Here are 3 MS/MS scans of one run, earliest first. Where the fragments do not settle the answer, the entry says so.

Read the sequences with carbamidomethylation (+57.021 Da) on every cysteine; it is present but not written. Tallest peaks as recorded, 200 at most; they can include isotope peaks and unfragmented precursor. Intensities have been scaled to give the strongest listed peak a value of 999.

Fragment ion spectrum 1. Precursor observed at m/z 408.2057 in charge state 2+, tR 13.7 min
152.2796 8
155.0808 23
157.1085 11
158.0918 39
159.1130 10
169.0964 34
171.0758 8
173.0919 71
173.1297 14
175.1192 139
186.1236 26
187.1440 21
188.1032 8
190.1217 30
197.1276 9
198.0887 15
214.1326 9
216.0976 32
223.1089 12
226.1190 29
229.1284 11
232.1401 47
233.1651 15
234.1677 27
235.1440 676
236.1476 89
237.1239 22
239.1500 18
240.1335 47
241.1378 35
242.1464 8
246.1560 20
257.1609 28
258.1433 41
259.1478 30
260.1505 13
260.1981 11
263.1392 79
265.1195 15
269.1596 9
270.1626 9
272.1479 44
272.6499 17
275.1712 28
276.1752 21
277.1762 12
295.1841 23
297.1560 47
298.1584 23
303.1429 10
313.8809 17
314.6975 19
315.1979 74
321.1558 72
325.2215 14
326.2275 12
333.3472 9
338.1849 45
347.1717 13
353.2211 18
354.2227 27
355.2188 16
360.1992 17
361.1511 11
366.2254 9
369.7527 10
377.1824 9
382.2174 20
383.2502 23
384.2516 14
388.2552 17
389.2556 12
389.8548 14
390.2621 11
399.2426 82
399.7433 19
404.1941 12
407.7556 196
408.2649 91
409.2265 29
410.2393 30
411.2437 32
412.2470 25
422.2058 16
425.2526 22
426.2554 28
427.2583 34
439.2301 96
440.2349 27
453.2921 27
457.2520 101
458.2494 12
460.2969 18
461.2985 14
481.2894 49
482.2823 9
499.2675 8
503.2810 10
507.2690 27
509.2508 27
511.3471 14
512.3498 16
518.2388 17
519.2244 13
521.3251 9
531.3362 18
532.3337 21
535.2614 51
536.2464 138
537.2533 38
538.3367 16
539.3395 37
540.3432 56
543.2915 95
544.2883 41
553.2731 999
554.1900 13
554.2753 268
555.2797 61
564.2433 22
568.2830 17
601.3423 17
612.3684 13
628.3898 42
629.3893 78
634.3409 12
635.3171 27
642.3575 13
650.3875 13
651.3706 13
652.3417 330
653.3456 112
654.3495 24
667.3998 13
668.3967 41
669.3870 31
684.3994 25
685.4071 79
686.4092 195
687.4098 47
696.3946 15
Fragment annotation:
y1 175.1192
y2 232.1401
y5 553.2731
y6 652.3417
b2 263.1392
y1-18 157.1085
y1-17 158.0918
y5-18 535.2614
y5-17 536.2464
y6-17 635.3171
a2 235.1440
a2 isotope 236.1476
y5-17 isotope 537.2533
y5 isotope 554.2753
y5 2nd isotope 555.2797
y6 isotope 653.3456
y6 2nd isotope 654.3495
First choice: YVSYAGR
Estimated probability: 0.75
Measured neutral mass: 814.397 Da
Apparently also in the isolation window: KGPAAIQK, 2+, precursor 406.75. Ions: b2 186.1236, y2 275.1712, y3 388.2552, b5 425.2526, b6 538.3367, y7 684.3994

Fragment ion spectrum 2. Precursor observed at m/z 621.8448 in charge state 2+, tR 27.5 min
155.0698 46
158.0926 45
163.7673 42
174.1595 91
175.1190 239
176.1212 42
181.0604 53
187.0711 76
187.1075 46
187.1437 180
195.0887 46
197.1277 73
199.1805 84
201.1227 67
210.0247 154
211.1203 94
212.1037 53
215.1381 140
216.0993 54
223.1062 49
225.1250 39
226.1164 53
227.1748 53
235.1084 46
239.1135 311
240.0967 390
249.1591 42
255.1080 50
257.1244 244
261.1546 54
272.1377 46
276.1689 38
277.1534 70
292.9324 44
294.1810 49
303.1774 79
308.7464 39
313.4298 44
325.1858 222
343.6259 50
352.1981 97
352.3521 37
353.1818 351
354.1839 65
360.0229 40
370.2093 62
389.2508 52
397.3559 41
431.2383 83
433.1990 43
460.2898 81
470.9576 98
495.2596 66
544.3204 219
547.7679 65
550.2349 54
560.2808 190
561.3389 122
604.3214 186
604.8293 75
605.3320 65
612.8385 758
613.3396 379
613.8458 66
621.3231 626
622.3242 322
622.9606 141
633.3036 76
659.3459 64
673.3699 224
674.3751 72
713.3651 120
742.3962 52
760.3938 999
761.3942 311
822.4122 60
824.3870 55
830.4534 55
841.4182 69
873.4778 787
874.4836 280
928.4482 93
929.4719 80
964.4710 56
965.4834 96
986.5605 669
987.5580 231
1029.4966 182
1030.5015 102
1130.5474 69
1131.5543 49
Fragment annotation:
y1 175.1190
y2 303.1774
y3 431.2383
y4 544.3204
y5 673.3699
y6 760.3938
y7 873.4778
y8 986.5605
b2 257.1244
b3 370.2093
y1-17 158.0926
b2-18 239.1135
b2-17 240.0967
b3-18 352.1981
b3-17 353.1818
precursor-18^2 612.8385
internal-IL-28 199.1805
internal-LS 201.1227
internal-IL 227.1748
y1 isotope 176.1212
b3-17 isotope 354.1839
precursor-18^2 isotope 613.3396
precursor-18^2 2nd isotope 613.8458
y5 isotope 674.3751
y6 isotope 761.3942
y7 isotope 874.4836
y8 isotope 987.5580
First choice: QQILSELQQR
Estimated probability: 0.99
Formula: C52H91N17O18 | Measured neutral mass: 1241.675 Da

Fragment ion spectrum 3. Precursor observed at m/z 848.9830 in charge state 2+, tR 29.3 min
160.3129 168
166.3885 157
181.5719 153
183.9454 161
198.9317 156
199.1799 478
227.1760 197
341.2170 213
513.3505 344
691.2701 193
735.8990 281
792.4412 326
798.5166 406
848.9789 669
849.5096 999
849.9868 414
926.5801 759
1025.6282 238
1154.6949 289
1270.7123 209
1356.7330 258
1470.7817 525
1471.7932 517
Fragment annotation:
y4 513.3505
y7 798.5166
y8 926.5801
y9 1025.6282
y10 1154.6949
y12 1356.7330
y13 1470.7817
y13^2 735.8990
y14^2 792.4412
b2 227.1760
b3 341.2170
a2 199.1799
precursor^2 848.9789
y13 isotope 1471.7932
First choice: IINSDEVQSVVRPIK
Estimated probability: 0.99
Formula: C74H129N21O24 | Measured neutral mass: 1695.951 Da

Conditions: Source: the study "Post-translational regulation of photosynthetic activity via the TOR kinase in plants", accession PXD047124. Species: Nicotiana benthamiana. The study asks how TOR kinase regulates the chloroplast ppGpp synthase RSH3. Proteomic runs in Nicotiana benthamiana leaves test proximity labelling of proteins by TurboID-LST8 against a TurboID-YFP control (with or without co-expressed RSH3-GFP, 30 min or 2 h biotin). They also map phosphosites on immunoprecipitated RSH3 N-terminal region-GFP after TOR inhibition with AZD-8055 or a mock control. Sample conditions: material: leaf; treatment: biotin labelling; time: 30 min; extract: streptavidin enrichment of biotinylated proteins. Protease for the digest: trypsin. Spectra were acquired by HCD fragmentation; the instrument was Q Exactive.